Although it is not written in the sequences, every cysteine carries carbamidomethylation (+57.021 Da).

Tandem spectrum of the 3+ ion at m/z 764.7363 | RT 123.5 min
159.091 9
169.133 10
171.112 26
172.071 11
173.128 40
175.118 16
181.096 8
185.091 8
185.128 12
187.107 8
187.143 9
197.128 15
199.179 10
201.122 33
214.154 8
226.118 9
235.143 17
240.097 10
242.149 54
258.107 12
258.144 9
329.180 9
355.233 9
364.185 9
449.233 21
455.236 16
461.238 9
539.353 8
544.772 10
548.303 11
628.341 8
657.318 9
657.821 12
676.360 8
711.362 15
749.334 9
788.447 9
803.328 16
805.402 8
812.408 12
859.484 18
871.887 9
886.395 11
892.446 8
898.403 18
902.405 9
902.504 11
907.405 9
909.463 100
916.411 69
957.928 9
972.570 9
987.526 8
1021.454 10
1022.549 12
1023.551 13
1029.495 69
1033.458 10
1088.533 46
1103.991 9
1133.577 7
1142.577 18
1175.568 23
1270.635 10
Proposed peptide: AQSHYDTLIIQLPTYVSTNK
Match probability: 99%
Modified residues: none; Calculated mass: 2291.1798 Da; Share of listed intensity explained: 41%; Bond coverage: 10 of 19; Organism: Sparus aurata; Order not shown by the fragments: A1-T7, S17-K20
What each peak is:
- 355.233: int. IIQ
- 364.185: int. TYV
- 449.233: y4
- 455.236: y8++
- 461.238: int. PTYV
- 548.303: y5
- 711.362: y6
- 803.328: b7
- 812.408: y7
- 898.403: b8-H2O
- 909.463: y8
- 916.411: b8
- 1022.549: y9
- 1023.551: y9 13C
- 1029.495: b9
- 1133.577: y10-NH3
- 1142.577: b10
- 1270.635: b11

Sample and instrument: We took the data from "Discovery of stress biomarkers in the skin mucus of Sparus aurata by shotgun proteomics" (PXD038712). The sample was obtained from Sparus aurata. Recorded for this sample: material: skin mucus; treatment: hypoxia. Digestion enzyme: trypsin. Acquisition was done on Q Exactive.